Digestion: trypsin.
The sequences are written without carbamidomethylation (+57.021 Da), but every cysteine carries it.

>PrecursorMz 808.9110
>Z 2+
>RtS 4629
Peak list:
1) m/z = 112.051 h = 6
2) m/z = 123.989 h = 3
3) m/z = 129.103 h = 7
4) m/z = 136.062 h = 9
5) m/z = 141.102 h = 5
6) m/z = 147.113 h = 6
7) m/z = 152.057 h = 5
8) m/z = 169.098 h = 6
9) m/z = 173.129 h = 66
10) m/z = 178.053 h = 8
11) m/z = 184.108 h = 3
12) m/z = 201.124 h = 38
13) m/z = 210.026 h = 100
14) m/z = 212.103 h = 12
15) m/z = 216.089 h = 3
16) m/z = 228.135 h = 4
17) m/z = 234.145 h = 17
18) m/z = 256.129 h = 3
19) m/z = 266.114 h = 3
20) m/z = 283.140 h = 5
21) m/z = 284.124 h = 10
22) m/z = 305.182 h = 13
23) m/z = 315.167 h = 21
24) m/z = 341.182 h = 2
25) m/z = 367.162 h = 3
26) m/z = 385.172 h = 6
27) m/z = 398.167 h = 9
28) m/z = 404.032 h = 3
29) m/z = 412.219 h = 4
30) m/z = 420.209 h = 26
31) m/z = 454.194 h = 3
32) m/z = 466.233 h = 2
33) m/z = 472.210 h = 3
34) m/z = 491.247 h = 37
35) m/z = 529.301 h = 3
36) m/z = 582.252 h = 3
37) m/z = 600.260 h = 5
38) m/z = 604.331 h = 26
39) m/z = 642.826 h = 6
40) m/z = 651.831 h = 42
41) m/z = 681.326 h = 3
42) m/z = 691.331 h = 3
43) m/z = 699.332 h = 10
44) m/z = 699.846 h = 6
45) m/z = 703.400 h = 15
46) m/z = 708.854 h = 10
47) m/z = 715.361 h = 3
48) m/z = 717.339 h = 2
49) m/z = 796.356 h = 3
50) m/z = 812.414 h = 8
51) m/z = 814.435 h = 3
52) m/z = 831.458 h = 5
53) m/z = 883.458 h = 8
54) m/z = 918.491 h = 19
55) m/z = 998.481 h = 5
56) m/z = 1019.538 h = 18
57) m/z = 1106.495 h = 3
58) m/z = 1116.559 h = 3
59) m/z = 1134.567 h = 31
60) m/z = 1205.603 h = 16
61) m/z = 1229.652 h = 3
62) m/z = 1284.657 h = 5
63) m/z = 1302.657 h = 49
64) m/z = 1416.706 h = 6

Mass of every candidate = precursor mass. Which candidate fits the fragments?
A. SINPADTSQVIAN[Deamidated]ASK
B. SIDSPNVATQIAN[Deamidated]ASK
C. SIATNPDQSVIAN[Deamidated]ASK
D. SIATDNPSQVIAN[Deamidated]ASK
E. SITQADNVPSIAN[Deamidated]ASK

Answer: A
Matched ions (b and y): 20 for A, 9 for B, 12 for C, 13 for D and 10 for E.

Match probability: 99%
Assigned peaks:
a2 173.13
y13 1302.66
y13²⁺ 651.83
b2 201.12
y5 491.25
y11 1134.57
y4 420.21
y6 604.33
b3 315.17
y9 918.49
y10 1019.54
y2 234.15
y12 1205.60
y7 703.40
y3 305.18
int. NP 212.10
int. PAD 284.12
b7 699.33
y14²⁺ 708.85
int. NPAD 398.17
y1-H2O 129.10
y14 1416.71
y14-H2O²⁺ 699.85
y13-H2O²⁺ 642.83
int. PADT 385.17
y1 147.11
int. PA 169.10
y8 831.46
int. NPA 283.14
int. PA-CO 141.10
int. PADTSQ 600.26
int. IN 228.14
b4 412.22
b7-H2O 681.33
y11-H2O 1116.56
y8-NH3 814.44
int. NP-CO 184.11
b5-NH3 466.23